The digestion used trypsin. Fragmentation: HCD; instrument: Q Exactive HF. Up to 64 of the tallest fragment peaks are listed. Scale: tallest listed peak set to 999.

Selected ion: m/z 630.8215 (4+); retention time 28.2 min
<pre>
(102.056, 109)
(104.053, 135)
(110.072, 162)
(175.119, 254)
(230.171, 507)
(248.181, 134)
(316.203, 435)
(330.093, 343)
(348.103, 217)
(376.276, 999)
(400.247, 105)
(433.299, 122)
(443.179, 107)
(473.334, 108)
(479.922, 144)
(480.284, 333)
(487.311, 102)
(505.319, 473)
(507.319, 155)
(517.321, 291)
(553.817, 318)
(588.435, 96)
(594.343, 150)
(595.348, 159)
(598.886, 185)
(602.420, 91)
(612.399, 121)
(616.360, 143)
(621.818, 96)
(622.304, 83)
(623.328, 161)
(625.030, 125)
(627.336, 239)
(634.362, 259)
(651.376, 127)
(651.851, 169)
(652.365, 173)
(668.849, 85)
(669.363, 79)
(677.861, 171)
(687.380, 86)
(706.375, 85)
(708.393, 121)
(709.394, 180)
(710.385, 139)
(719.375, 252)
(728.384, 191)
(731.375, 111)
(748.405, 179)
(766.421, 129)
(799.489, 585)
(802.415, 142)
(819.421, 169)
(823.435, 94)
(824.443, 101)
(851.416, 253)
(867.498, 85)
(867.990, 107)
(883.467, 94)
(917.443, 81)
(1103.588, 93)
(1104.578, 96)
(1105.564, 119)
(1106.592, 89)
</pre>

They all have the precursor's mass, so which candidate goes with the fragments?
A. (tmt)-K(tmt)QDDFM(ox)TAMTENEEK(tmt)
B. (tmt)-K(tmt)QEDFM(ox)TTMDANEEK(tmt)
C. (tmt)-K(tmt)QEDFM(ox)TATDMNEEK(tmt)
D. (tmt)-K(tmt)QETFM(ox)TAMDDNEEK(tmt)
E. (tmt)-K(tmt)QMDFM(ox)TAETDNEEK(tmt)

The answer is B.

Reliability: near certain, 99%
Assignments: 376.276 (y1), 505.319 (y2), 634.362 (y3), 748.405 (y4), 480.284 (b4²⁺), 553.817 (b5²⁺), 627.336 (b6²⁺), 677.861 (b7²⁺), 728.384 (b8²⁺), 851.416 (b10²⁺), 487.311 (y2-H2O), 731.375 (y4-NH3), 802.415 (y5-NH3), 917.443 (y6-NH3), 668.849 (b7-H2O²⁺), 719.375 (b8-H2O²⁺), 102.056 (imm. E), 104.053 (imm. M), 230.171 (cleaved tag)